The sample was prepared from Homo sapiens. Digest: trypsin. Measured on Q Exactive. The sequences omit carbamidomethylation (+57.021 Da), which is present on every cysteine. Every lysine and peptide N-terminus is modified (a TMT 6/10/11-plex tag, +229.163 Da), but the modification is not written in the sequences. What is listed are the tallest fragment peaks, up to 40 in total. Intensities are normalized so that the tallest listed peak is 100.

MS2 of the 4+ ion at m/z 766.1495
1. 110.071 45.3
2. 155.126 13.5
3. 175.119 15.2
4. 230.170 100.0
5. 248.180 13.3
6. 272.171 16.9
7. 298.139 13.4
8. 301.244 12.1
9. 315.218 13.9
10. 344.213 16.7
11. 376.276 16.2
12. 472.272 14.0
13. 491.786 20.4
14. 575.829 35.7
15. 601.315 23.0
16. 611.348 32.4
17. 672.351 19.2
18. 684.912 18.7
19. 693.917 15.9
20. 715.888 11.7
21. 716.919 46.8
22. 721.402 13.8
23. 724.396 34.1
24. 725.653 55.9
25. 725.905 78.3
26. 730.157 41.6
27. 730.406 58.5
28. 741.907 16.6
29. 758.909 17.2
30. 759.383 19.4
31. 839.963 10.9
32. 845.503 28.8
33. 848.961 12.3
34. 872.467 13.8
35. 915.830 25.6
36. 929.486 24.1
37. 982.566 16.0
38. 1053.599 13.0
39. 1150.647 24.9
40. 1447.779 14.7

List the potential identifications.
NQEASLGM[Oxidation]KT[Phospho]PEAPAHSEKPR
Reliability: 0.99

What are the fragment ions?
175.119 -> y1+; 272.171 -> y2+; 315.218 -> y3++; 845.503 -> y5+; 982.566 -> y6+; 491.786 -> y6++; 1053.599 -> y7+; 1150.647 -> y8+; 575.829 -> y8++; 611.348 -> y9++; 1447.779 -> y11+; 724.396 -> y11++; 344.213 -> b1+; 472.272 -> b2+; 601.315 -> b3+; 672.351 -> b4+; 759.383 -> b5+; 872.467 -> b6+; 929.486 -> b7+; 715.888 -> y11-NH3++; 758.909 -> b10-H3PO4++; 298.139 -> PEA internal; 110.071 -> H immonium; 230.170 -> cleaved tag

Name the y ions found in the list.
y1, y2, y3, y5, y6, y7, y8, y9 and y11.

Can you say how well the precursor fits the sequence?
Calculated m/z 766.1491 implies an error of +0.5 ppm.

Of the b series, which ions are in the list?
b1, b2, b3, b4, b5, b6 and b7.